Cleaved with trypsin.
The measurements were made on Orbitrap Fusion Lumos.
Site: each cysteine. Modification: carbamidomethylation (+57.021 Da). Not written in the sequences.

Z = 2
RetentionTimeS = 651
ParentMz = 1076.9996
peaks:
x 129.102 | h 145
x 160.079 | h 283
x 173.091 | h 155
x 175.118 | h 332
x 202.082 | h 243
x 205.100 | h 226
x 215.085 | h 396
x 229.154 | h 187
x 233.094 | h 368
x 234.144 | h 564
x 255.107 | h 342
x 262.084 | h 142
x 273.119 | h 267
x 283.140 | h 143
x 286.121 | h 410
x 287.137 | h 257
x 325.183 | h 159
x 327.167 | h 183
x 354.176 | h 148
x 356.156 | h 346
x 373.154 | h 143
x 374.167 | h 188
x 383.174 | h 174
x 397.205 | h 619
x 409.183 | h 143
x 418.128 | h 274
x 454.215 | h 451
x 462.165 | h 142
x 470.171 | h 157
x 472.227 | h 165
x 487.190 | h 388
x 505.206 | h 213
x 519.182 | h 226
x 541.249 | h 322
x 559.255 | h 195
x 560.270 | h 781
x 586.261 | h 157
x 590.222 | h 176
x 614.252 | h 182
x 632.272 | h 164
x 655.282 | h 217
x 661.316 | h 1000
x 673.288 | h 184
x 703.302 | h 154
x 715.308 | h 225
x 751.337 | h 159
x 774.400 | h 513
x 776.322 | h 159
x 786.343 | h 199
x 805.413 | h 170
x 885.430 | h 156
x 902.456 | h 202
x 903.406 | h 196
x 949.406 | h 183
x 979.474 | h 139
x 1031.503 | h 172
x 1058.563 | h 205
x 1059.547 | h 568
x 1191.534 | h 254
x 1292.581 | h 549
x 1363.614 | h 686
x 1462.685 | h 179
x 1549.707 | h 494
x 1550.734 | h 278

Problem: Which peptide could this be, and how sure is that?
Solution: MTANSVSVATCEQLTYYSK (secure, 99%)

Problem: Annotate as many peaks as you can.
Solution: y5 at 661.32, y4 at 560.27, y11 at 1363.61, y3 at 397.21, y2 at 234.14, y10 at 1292.58, y6 at 774.40, y13 at 1549.71, b3-H2O at 286.12, b2-H2O at 215.09, b5-H2O at 487.19, b2 at 233.09, int ANS-H2O at 255.11, int ANS at 273.12, y9 at 1191.53, int NS at 202.08, int TCEQ at 519.18, a2 at 205.10, b5 at 505.21, y7 at 902.46, int TANS at 374.17, b7-H2O at 673.29, y12 at 1462.69, y8 at 1031.50, b6-H2O at 586.26, y7-NH3 at 885.43, int TA at 173.09, y1-H2O at 129.10, int TC at 262.08, int ATCE at 462.17

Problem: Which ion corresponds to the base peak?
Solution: m/z 661.316 corresponds to y5, i.e. the last 5 residues (TYYSK), charge 1+.

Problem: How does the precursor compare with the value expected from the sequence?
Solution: +1.4 ppm, based on a calculated m/z of 1076.9981.

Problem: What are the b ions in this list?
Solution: b2 and b5.

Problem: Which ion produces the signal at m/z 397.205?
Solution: Ion y3 is the peak at m/z 397.205: the last 3 residues (YSK), charge 1+.